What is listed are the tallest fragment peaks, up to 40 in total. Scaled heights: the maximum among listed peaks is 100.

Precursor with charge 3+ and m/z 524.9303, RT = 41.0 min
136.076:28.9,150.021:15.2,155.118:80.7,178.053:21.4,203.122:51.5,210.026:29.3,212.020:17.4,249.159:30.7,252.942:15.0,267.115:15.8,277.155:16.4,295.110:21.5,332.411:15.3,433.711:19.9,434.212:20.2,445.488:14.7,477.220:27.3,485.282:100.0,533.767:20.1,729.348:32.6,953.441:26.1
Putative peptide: VMYLLSHEDPNVR
Probability correct: 90%
Modifications: none | Chemical formula: C69H109N19O21S | Matched intensity: 66% | Bonds covered: 5 of 12 | Neutral mass: 1571.769 Da
Matched peaks:
485.282  y4
203.122  a2
729.348  y6
249.159  YL-CO internal
136.076  immonium Y
477.220  y8++
953.441  y8
295.110  MY internal
434.212  y7++ isotope
533.767  y9++
433.711  y7++
277.155  YL internal
267.115  MY-CO internal

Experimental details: The peptides result from digestion with trypsin. The instrument in this experiment was Q Exactive; ions were fragmented by HCD.